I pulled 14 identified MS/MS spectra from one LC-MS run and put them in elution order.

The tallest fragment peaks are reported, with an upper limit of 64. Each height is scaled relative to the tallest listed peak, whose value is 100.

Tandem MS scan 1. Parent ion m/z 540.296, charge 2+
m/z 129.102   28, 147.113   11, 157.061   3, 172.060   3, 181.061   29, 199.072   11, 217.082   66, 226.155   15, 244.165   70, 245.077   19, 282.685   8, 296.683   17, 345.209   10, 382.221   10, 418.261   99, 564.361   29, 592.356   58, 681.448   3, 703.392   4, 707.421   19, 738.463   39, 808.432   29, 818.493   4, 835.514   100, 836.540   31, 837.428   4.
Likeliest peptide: DEPGARPIPK
Probability correct: 99%
Other candidates: none
PTMs: none
Chemical formula: C47H78N14O15
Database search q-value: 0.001
Fragment ions:
  129.102 y1-H2O
  147.113 y1
  217.082 a2
  226.155 y2-H2O
  244.165 y2
  245.077 b2
  382.221 int PGAR
  418.261 y8(2+)
  592.356 int PGARPI
  681.448 y6
  738.463 y7
  818.493 y8-NH3
  835.514 y8

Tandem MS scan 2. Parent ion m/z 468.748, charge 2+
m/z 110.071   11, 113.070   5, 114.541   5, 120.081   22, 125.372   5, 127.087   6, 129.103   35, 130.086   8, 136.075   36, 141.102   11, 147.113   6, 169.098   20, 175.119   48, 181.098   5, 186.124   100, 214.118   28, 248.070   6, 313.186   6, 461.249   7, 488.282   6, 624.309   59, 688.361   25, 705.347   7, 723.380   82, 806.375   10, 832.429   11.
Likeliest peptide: NVVYNTAR
Probability correct: 99%
Other candidates: none
PTMs: none
Chemical formula: C40H65N13O13
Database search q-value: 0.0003
Organism: Solanum lycopersicum
Fragment ions:
  136.075 imm Y
  175.119 y1
  186.124 a2
  214.118 b2
  313.186 b3
  461.249 y4
  624.309 y5
  723.380 y6

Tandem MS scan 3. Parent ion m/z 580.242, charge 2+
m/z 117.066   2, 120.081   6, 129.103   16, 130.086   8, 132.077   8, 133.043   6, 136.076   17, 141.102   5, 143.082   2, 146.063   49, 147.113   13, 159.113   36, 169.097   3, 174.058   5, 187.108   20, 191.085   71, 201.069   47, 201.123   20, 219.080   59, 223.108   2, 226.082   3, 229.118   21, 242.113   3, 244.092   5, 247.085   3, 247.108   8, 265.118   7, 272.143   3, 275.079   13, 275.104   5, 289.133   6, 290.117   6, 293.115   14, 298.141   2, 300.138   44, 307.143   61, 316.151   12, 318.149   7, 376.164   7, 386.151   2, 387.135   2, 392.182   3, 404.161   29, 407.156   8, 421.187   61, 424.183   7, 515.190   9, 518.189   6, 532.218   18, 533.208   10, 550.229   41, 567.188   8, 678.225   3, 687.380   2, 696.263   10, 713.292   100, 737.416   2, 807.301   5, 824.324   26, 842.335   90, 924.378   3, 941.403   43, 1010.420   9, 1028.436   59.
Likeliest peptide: MSVEYENC(+57.02)K
Probability correct: 99%
Other candidates: none
PTMs: carbamidomethylation on C8
Chemical formula: C47H74N12O18S2
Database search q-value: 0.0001
Organism: Solanum lycopersicum
Fragment ions:
  129.103 y1-H2O
  130.086 y1-NH3
  133.043 imm C(cam)
  136.076 imm Y
  147.113 y1
  159.113 int SV-CO
  169.097 int SV-H2O
  187.108 int SV
  191.085 a2
  201.069 b2-H2O
  201.123 int VE-CO
  219.080 b2
  226.082 int EN-H2O
  229.118 int VE
  244.092 int EN
  247.085 int NC(+57.02)-CO
  265.118 int EY-CO
  275.079 int NC(+57.02)
  275.104 int EY-H2O
  289.133 y2-H2O
  290.117 y2-NH3
  293.115 int EY
  298.141 int SVE-H2O
  300.138 b3-H2O
  307.143 y2
  316.151 int SVE
  318.149 b3
  392.182 int VEY
  404.161 y3-NH3
  407.156 int YEN
  421.187 y3
  532.218 y4-H2O
  533.208 y4-NH3
  550.229 y4
  567.188 int YENC(+57.02)
  696.263 y5-NH3
  713.292 y5
  824.324 y6-H2O
  842.335 y6
  924.378 y7-NH3
  941.403 y7
  1010.420 y8-H2O
  1028.436 y8

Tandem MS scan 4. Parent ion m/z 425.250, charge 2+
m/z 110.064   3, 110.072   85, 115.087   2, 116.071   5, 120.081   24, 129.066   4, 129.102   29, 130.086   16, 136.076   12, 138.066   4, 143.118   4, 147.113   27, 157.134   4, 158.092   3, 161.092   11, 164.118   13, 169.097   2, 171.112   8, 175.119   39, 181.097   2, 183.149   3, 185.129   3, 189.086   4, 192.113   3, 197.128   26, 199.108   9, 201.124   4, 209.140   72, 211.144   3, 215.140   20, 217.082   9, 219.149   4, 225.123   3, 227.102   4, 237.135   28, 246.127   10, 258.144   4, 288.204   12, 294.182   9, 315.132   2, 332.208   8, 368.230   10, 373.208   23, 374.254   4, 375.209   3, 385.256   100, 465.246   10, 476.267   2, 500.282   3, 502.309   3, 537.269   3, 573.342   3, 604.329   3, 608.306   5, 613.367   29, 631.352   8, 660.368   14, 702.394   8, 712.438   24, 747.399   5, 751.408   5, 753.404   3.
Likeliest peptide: HVLDPIR
Probability correct: 99%
Other candidates: none
PTMs: none
Chemical formula: C38H64N12O10
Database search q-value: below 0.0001
Fragment ions:
  110.072 imm H
  158.092 y1-NH3
  175.119 y1
  183.149 int PI-CO
  209.140 a2
  211.144 int PI
  237.135 b2
  288.204 y2
  332.208 b3-H2O
  368.230 y3-NH3
  385.256 y3
  465.246 b4
  500.282 y4
  613.367 y5
  712.438 y6

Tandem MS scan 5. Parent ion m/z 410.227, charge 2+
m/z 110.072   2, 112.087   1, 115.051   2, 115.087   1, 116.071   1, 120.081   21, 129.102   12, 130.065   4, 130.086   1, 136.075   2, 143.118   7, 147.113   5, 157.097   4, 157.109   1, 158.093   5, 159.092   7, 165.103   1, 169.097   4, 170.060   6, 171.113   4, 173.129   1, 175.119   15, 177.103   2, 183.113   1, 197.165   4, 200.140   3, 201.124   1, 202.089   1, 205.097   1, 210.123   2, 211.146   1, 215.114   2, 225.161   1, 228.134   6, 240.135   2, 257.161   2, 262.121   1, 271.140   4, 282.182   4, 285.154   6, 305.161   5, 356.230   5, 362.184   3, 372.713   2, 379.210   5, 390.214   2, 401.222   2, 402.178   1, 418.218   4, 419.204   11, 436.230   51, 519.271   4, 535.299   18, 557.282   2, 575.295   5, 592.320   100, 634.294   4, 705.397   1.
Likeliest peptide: GGIGVGGFR
Probability correct: 99%
Other candidates: none
PTMs: none
Chemical formula: C36H58N12O10
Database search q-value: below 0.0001
Fragment ions:
  112.087 imm R-NH3
  115.051 b2
  120.081 imm F
  129.102 int GV-CO
  143.118 int GI-CO
  157.097 int GV
  157.109 y1-H2O
  158.093 y1-NH3
  171.113 int GI
  175.119 y1
  177.103 int GF-CO
  200.140 a3
  205.097 int GF
  210.123 b3-H2O
  228.134 b3
  257.161 a4
  262.121 int GGF
  271.140 int GVGG
  285.154 b4
  305.161 y2-NH3
  362.184 y3-NH3
  379.210 y3
  401.222 prec-H2O(2+)
  418.218 y4-H2O
  419.204 y4-NH3
  436.230 y4
  535.299 y5
  575.295 y6-NH3
  592.320 y6
  705.397 y7

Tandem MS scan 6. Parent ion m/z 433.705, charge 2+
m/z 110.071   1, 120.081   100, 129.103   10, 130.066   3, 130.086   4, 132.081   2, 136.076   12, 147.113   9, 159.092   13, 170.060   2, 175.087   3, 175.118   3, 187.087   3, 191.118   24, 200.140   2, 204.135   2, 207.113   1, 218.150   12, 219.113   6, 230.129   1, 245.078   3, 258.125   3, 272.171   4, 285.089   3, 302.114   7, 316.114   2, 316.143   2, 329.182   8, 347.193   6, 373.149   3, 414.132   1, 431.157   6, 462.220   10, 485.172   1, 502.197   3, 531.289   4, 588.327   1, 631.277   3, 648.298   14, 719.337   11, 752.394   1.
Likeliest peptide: FAWDEAK
Probability correct: 99%
Other candidates: none
PTMs: none
Chemical formula: C41H55N9O12
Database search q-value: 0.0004
Organism: Solanum lycopersicum
Fragment ions:
  120.081 imm F
  129.103 y1-H2O
  130.086 y1-NH3
  147.113 y1
  159.092 imm W
  191.118 a2
  200.140 y2-H2O
  218.150 y2
  219.113 b2
  230.129 int AW-CO
  245.078 int DE
  258.125 int AW
  302.114 int WD
  316.114 int DEA
  316.143 y5-NH3(2+)
  329.182 y3-H2O
  347.193 y3
  373.149 int AWD
  431.157 int WDE
  462.220 y4
  502.197 int AWDE
  631.277 y5-NH3
  648.298 y5
  719.337 y6

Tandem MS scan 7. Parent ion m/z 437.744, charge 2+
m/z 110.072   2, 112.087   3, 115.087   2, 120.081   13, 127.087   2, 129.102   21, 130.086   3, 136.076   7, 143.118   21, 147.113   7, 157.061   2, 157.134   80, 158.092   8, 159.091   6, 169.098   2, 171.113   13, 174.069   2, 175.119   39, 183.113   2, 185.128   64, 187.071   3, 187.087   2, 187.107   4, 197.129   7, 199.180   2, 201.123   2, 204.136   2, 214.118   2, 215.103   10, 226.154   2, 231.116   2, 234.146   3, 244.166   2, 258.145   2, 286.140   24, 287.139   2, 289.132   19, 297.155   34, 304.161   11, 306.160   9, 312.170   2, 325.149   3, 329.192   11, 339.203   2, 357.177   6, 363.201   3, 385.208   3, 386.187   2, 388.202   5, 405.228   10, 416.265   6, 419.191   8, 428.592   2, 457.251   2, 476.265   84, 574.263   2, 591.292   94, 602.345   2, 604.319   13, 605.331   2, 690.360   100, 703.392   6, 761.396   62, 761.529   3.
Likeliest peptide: LAVDAVMR
Probability correct: 99%
Other candidates: none
PTMs: none
Chemical formula: C37H67N11O11S
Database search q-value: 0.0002
Organism: Solanum lycopersicum
Fragment ions:
  112.087 imm R-NH3
  143.118 int AV-CO
  157.134 a2
  158.092 y1-NH3
  171.113 int AV
  175.119 y1
  185.128 b2
  187.071 int DA
  187.107 int VD-CO
  215.103 int VD
  231.116 int VM
  286.140 int AVD
  289.132 y2-NH3
  306.160 y2
  357.177 int AVDA
  385.208 int VDAV
  388.202 y3-NH3
  405.228 y3
  476.265 y4
  574.263 y5-NH3
  591.292 y5
  690.360 y6
  761.396 y7

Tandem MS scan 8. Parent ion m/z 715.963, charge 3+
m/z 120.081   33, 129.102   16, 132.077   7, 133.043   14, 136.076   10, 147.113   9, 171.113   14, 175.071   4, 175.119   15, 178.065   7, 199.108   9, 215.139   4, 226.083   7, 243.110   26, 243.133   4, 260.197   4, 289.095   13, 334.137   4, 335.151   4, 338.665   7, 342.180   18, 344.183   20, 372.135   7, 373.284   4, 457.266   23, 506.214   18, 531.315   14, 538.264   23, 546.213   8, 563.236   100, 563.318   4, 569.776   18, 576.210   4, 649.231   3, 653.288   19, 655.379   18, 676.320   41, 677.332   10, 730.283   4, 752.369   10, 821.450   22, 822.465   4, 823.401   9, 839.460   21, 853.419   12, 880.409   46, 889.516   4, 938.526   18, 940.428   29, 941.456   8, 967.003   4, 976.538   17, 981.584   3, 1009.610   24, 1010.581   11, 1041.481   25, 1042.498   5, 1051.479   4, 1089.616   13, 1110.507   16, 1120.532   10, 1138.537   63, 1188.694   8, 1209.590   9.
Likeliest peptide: DSNC(+57.02)ATVC(+57.02)QTEGFIGGNC(+57.02)R
Probability correct: 99%
Other candidates: none
PTMs: carbamidomethylation on C4, carbamidomethylation on C8 and carbamidomethylation on C18
Chemical formula: C83H132N28O33S3
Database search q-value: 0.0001
Organism: Solanum lycopersicum
Fragment ions:
  120.081 imm F
  133.043 imm C(cam)
  175.071 a2
  175.119 y1
  335.151 y2
  338.665 y6(2+)
  342.180 int IGGN
  506.214 y4
  546.213 y5-NH3
  563.236 y5
  649.231 b6
  676.320 y6
  730.283 b7-H2O
  823.401 y7
  880.409 y8
  1110.507 y10
Probable co-eluting peptide: KPTGLSAPSVAPTSTVDAYER (3+, m/z 716.37): y4 538.264, y5 653.288, b7 655.379, b9 839.460, y9 1041.481, y10 1138.537

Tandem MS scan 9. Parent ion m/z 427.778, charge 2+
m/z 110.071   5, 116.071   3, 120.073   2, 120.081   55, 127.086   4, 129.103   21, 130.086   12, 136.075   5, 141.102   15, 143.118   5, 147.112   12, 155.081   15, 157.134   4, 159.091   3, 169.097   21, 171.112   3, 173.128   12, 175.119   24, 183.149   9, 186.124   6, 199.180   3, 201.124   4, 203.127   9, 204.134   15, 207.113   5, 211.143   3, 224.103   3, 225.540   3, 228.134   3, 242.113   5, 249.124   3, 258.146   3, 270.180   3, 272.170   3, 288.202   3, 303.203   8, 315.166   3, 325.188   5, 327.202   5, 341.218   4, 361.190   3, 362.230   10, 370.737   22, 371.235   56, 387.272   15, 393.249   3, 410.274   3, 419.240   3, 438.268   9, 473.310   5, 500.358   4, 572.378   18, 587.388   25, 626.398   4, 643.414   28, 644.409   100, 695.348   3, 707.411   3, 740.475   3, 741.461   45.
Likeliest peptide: IPGSIVLR
Probability correct: 99%
Other candidates: none
PTMs: none
Chemical formula: C39H71N11O10
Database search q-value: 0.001
Organism: Solanum lycopersicum
Fragment ions:
  127.086 int PG-CO
  155.081 int PG
  173.128 int SI-CO
  175.119 y1
  183.149 a2
  201.124 int SI
  211.143 b2
  224.103 int PGS-H2O
  242.113 int PGS
  258.146 int GSI
  288.202 y2
  362.230 y7-H2O(2+)
  371.235 y7(2+)
  387.272 y3
  500.358 y4
  587.388 y5
  626.398 y6-H2O
  644.409 y6
  741.461 y7

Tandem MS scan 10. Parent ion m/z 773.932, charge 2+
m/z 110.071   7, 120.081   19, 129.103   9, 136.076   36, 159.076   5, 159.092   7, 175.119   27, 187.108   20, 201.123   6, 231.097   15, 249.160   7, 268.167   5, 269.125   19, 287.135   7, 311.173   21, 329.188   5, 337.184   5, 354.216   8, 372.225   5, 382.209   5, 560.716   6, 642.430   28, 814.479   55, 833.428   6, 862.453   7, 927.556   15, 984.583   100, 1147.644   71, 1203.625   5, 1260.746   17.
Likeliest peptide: AGASLYGIGDLQLLR
Probability correct: 99%
Other candidates: none
PTMs: none
Chemical formula: C69H115N19O21
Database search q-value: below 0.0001
Organism: Solanum lycopersicum
Fragment ions:
  136.076 imm Y
  159.076 int AS
  175.119 y1
  201.123 int SL
  269.125 b4-H2O
  287.135 b4
  382.209 b5-H2O
  642.430 y5
  814.479 y7
  927.556 y8
  984.583 y9
  1147.644 y10

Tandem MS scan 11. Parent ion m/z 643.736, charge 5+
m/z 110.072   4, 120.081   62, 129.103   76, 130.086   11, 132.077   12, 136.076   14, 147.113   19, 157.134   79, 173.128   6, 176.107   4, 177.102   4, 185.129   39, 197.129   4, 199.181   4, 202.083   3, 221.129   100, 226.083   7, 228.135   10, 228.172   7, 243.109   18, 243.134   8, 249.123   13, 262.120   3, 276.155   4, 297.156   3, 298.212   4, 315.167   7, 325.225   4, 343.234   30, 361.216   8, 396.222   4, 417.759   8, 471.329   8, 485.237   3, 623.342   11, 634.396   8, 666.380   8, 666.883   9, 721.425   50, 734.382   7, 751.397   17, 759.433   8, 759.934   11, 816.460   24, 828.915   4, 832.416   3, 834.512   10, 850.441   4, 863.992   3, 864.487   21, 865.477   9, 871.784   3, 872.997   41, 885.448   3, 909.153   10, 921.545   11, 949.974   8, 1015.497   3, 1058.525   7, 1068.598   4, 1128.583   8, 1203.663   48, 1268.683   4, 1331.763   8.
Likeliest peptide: TFNQIEVKPEM(+15.99)ISHYLAEFSISYKPVK
Probability correct: 90%
Other candidates: none
PTMs: oxidation on M11
Chemical formula: C149H228N34O43S
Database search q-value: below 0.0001
Organism: Solanum lycopersicum
Fragment ions:
  110.072 imm H
  120.081 imm F
  129.103 y1-H2O
  130.086 y1-NH3
  136.076 imm Y
  147.113 y1
  221.129 a2
  228.172 y2-H2O
  249.123 b2
  325.225 y3-H2O
  343.234 y3
  361.216 y6(2+)
  417.759 y7(2+)
  471.329 y4
  485.237 int NQIE
  634.396 y5
  721.425 y6
  832.416 b7
  834.512 y7
  921.545 y8
  1068.598 y9
  1268.683 y11

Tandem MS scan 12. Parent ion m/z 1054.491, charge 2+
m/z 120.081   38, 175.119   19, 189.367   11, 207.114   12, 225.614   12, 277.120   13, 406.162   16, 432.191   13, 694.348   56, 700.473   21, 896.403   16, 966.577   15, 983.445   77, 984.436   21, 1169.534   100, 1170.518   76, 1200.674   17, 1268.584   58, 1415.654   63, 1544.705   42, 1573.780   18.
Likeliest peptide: (+42.01)-SFEEDEESFEHTLLVVR
Probability correct: 90%
Other candidates: SFGSALEFVWSSDGEYAVR as its M+1 isotope (confidence 5%)
More than one sequence is compatible with the scan.
PTMs: acetylation on the N-terminus
Chemical formula: C93H138N22O34
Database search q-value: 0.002
Organism: Solanum lycopersicum
Fragment ions for the leading candidate:
  120.081 imm F
  175.119 y1
  277.120 b2
  406.162 b3
  700.473 y6
  966.577 y8
  1200.674 y10
  1573.780 y13

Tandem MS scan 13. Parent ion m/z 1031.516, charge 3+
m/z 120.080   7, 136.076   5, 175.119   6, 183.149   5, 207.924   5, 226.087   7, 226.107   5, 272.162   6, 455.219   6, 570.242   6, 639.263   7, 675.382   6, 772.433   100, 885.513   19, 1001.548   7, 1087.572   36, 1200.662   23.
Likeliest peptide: GITINTFQDFPLEDDSVISDIPTVSNVR
Probability correct: 90%
Other candidates: none
PTMs: none
Chemical formula: C136H214N34O48
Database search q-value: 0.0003
Organism: Solanum lycopersicum
Fragment ions:
  120.080 imm F
  175.119 y1
  272.162 b3
  570.242 int PLEDD
  675.382 y6
  772.433 y7
  885.513 y8
  1087.572 y10
  1200.662 y11

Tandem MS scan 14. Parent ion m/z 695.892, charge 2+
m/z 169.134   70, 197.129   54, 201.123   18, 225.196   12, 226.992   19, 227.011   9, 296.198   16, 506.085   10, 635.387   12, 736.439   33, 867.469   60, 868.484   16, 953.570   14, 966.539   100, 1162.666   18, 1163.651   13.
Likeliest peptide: DLPVVMTFLISR
Probability correct: 90%
Other candidates: none
PTMs: none
Chemical formula: C64H107N15O17S
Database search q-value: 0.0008
Organism: Solanum lycopersicum
Fragment ions:
  169.134 int PV-CO
  197.129 int PV
  201.123 a2
  296.198 int PVV
  635.387 y5
  736.439 y6
  867.469 y7
  966.539 y8
  1162.666 y10

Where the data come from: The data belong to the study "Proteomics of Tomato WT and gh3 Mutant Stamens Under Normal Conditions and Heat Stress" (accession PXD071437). The analysed material came from Solanum lycopersicum. Recorded for this sample: strain: Micro-Tom; material: stamens from 10 mm floral buds. Digestion protease: trypsin. Instrument for these spectra: Q Exactive.